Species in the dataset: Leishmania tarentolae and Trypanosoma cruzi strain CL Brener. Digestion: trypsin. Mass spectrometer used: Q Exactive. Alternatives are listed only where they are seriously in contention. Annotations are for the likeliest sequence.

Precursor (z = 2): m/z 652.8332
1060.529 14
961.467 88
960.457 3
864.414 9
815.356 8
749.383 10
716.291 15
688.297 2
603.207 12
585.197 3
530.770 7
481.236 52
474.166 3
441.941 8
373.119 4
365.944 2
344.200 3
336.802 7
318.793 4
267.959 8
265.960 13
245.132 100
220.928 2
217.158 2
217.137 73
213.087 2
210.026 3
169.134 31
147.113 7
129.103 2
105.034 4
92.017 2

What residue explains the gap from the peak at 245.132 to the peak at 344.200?
The difference is 99.068, which corresponds to valine (V), residue mass 99.068.

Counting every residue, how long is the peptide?
The peptide has 11 residues.

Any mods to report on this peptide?
Yes, the peptide bears deamidation on N5 and carbamidomethylation on C6.

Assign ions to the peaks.
147.113 y1 +K, 749.383 y6, 864.414 y7 +N(deam), 961.467 y8 +P, 481.236 y8++, 1060.529 y9 +V, 530.770 y9++, 245.132 b2 +LM, 344.200 b3 +V, 129.103 y1-H2O, 217.137 a2, 213.087 int PN(deam), 373.119 int PN(deam)C(cam), 474.166 int PN(deam)C(cam)T, 603.207 int PN(deam)C(cam)TE, 716.291 int PN(deam)C(cam)TEI

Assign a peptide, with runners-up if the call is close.
1) LMVPN(deam)C(cam)TEIVK (confident)

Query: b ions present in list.
b2 and b3.

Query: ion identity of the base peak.
m/z 245.132 is identified as b2, representing the first 2 residues (LM), charge 1+.

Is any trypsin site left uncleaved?
No missed cleavages.

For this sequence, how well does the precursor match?
The theoretical value, m/z 652.8331, yields a relative error of +0.2 ppm.